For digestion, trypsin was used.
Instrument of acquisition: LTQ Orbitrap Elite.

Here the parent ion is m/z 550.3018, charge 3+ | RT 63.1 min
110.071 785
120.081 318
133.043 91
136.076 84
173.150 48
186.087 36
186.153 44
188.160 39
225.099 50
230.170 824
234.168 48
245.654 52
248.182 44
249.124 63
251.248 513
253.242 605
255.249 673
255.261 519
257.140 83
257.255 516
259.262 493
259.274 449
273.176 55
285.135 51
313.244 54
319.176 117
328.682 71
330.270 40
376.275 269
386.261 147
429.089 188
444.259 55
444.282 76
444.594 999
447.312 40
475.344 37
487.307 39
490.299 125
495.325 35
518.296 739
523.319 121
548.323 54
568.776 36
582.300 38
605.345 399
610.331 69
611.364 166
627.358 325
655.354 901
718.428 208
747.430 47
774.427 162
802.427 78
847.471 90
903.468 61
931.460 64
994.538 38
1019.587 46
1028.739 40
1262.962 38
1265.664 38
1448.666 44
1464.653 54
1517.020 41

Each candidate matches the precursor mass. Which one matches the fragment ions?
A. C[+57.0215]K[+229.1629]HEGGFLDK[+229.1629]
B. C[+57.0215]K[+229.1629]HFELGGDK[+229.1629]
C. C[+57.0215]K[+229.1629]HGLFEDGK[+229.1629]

B
Matched b and y ions per candidate: 4 for A, 10 for B and 5 for C.

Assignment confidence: 0.99
Peak labels: 376.275 y1 +K[+229.1629] | 548.323 y3 +GD | 605.345 y4 +G | 718.428 y5 +L | 847.471 y6 +E | 994.538 y7 +F | 518.296 b2 +C[+57.0215]K[+229.1629] | 655.354 b3 +H | 802.427 b4 +F | 931.460 b5 +E | 319.176 b3-H2O 2+ | 133.043 a1 | 490.299 a2 | 627.358 a3 | 774.427 a4 | 903.468 a5 | 110.071 imm(H) | 120.081 imm(F) | 230.170 tag ion